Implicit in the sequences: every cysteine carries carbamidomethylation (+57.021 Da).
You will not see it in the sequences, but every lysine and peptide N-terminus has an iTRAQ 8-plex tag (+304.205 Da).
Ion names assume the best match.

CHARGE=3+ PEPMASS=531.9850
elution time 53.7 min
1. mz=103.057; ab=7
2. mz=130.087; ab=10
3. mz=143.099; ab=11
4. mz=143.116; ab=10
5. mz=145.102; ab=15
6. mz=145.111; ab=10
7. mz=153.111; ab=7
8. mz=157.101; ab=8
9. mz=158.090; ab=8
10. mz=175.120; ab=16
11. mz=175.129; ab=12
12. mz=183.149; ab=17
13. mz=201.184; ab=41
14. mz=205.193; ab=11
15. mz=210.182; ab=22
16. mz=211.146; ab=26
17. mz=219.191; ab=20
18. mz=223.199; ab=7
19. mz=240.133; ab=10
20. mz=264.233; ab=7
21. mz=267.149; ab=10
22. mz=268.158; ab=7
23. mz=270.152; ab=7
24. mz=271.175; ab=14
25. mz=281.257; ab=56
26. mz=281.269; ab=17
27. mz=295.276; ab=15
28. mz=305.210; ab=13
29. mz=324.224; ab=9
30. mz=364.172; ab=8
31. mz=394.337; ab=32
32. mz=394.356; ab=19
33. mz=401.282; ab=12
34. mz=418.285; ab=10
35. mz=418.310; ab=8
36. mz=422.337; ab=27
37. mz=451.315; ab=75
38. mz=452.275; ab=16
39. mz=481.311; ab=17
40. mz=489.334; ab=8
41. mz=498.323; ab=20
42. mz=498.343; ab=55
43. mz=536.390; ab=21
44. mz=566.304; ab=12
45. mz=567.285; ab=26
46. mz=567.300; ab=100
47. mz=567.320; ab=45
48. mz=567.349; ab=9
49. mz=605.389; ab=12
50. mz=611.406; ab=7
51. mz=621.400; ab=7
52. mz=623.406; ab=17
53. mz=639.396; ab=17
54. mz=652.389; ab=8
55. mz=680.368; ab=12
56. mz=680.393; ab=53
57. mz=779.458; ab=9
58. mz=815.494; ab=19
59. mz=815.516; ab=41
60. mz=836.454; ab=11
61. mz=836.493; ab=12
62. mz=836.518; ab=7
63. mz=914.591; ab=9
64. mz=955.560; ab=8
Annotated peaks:
m/z 175.120: y1
m/z 401.282: y3
m/z 498.343: y4
m/z 815.516: y7
m/z 914.591: y8
m/z 452.275: b1
m/z 567.300: b2
m/z 680.393: b3
m/z 779.458: b4
m/z 836.493: b5
m/z 158.090: y1-NH3
m/z 271.175: y2-NH3
m/z 481.311: y4-NH3
m/z 652.389: a3
Best candidate: FDLVGFIPLLR
Confidence: 99%
Modified residues: only the fixed ones | Calculated mass: 1592.9597 Da | Precursor error: -16.6 ppm | Share of listed intensity explained: 31% | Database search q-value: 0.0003 | Order taken from the database: F6-I7

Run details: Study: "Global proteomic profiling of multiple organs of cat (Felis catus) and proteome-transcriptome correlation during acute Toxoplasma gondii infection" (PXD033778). organism=Felis catus. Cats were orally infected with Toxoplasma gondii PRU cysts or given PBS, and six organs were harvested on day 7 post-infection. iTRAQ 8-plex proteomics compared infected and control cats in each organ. Recorded for this sample: time: 7 days post-infection. The proteins had been digested by trypsin. The mass spectrometer used for acquisition was TripleTOF 5600.